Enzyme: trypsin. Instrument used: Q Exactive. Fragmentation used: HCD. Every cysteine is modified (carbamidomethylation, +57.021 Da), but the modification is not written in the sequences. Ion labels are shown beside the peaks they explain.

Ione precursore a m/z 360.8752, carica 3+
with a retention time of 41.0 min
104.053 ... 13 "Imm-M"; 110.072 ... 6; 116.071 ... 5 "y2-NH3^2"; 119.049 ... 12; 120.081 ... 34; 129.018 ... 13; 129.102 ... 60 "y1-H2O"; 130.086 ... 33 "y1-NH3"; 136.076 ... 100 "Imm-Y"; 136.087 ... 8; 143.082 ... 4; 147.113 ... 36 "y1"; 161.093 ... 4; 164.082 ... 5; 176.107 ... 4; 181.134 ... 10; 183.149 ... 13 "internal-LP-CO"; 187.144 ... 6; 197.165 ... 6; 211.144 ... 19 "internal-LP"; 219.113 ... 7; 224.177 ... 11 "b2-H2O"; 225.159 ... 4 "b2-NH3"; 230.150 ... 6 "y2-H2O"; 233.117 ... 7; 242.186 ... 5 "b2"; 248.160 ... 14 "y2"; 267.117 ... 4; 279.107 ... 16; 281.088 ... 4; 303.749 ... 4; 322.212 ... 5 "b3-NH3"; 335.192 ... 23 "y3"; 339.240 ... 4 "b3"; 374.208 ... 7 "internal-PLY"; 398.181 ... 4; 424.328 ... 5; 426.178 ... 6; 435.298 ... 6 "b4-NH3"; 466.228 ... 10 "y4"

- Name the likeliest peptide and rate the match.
  KLPLYMSTK
Estimated confidence: 0.99

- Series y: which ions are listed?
  y1, y2, y3 and y4.

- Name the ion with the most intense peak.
  The annotation at m/z 136.076 is Imm-Y, which stands for the immonium ion of tyrosine.